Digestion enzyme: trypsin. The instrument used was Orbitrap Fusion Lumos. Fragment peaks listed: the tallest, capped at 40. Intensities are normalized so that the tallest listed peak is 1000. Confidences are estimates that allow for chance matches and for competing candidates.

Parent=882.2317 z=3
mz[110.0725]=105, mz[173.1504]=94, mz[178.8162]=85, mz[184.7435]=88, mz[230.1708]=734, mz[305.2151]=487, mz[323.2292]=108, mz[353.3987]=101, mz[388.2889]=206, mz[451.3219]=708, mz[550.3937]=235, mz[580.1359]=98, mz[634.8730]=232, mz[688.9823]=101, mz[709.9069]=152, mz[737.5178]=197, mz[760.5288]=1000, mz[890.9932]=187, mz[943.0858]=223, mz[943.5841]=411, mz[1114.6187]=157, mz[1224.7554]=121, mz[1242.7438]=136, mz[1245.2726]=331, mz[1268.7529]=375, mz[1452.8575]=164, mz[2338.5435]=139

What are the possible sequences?
  (+304.21)-K(+304.21)TSEVDLAK(+304.21)PLVK(+304.21), probability 99%

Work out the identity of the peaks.
305.2151 [tag ion] | 451.3219 [y1] | 550.3937 [y2] | 634.8730 [b6^2] | 688.9823 [y7^2] | 737.5178 [b1] | 760.5288 [y4] | 943.0858 [b9^2] | 943.5841 [b9^2 13C] | 1268.7529 [b6] | 1452.8575 [b8]

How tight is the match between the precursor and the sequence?
Using the theoretical m/z of 882.2300, one obtains an error of +1.9 ppm.